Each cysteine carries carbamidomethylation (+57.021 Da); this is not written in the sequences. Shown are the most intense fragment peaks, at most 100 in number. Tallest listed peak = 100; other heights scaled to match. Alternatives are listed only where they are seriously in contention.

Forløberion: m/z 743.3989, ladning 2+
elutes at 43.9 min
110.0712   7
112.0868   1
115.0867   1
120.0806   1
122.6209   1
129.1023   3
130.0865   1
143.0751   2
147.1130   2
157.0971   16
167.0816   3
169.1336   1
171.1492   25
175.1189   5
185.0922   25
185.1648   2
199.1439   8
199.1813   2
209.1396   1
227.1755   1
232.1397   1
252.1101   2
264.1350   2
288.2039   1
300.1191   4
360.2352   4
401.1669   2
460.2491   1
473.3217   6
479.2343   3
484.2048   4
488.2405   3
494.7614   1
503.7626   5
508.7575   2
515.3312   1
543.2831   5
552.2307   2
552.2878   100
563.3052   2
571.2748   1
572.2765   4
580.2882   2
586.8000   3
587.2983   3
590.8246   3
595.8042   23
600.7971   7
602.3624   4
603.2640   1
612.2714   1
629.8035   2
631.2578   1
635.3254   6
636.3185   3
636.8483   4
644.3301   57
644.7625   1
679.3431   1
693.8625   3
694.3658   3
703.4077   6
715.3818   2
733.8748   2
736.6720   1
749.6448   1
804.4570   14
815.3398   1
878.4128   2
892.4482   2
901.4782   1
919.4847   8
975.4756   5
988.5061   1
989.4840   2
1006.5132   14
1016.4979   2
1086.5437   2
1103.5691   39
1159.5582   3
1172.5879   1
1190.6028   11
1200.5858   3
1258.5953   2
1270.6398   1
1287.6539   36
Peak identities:
mz,ion
112.0868,immonium R-NH3
129.1023,y1-H2O+
130.0865,y1-NH3+
147.1130,y1+
157.0971,internal PS-CO
167.0816,internal PS-H2O
171.1492,a2+
185.0922,internal PS
199.1439,b2+
300.1191,internal PSD
360.2352,y3+
401.1669,internal PSDT
460.2491,y8++
473.3217,y4+
484.2048,internal PSPSD
494.7614,y9-H2O++
503.7626,y9++
543.2831,y10-H2O++
552.2878,y10++
586.8000,y11-H2O++
587.2983,y11-H2O++ 13C
595.8042,y11++
602.3624,y5+
631.2578,internal PSDTTE
635.3254,y12-H2O++
644.3301,y12++
693.8625,y13++
694.3658,y13++ 13C
703.4077,y6+
804.4570,y7+
901.4782,y8-H2O+
919.4847,y8+
988.5061,y9-H2O+
989.4840,y9-NH3+
1006.5132,y9+
1086.5437,y10-NH3+
1103.5691,y10+
1172.5879,y11-H2O+
1190.6028,y11+
1287.6539,y12+
Candidates, best first:
1. VVPSPSDTTEIGRK (0.99)
Mods: none
Precursor mass error: -0.2 ppm
Protein match: tryptophan synthase (GQ588_08295, A0A857DH23)
Protein positions: 184-197
Residues whose order the peaks leave open: G12-R13

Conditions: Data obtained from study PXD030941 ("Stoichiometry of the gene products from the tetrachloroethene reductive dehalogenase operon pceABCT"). In terms of species, the sample is from Dehalobacter restrictus. Proteins were subjected to digestion with trypsin. Precursors were fragmented using HCD; instrument: Orbitrap Exploris 480.